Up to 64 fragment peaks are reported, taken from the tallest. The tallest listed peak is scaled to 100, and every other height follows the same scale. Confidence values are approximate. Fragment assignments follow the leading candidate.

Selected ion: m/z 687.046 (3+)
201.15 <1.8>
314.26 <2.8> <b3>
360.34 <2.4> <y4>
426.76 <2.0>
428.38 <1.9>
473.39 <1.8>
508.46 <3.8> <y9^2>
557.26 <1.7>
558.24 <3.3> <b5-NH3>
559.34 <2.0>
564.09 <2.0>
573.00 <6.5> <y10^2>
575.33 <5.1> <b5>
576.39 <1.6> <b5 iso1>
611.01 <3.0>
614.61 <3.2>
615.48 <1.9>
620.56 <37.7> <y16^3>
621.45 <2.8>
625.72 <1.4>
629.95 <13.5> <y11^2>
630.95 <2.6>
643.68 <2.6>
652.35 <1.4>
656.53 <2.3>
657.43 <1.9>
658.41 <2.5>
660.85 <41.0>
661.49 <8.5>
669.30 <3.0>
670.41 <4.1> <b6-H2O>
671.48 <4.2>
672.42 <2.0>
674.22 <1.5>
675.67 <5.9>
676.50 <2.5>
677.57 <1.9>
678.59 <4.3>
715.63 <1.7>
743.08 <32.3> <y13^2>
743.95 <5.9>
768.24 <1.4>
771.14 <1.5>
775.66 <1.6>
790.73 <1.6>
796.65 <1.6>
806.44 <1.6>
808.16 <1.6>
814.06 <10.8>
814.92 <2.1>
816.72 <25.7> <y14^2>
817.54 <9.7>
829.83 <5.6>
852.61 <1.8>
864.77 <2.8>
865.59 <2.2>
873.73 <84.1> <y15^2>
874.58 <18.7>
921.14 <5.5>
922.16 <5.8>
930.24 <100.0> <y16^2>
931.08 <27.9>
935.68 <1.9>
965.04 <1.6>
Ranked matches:
  SLINFLLNEYHELLGVGK (confidence 0.99)
PTMs: none
Molecular formula: C96H151N23O27
Calculated monoisotopic mass: 2058.1150 Da
Explained intensity: 59%
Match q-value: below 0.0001
Source protein: Uncharacterized protein (CGI_10019485, K1QHE4)
Precursor neutral mass: 2058.116 Da
Stretches of unproven order: S1-L2, Y10-L14, G15-K18

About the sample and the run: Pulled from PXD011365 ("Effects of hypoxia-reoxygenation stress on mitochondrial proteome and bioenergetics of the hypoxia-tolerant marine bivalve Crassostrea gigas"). Origin (species): Magallana gigas. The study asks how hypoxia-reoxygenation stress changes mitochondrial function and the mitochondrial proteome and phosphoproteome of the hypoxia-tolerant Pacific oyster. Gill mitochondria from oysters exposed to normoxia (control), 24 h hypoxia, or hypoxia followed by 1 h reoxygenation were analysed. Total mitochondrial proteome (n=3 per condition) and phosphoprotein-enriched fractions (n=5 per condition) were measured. Experimental condition: material: gill mitochondria; extract: phosphoprotein-enriched mitochondrial proteins. The protease used was trypsin. Fragment m/z values are accurate only to about 0.5.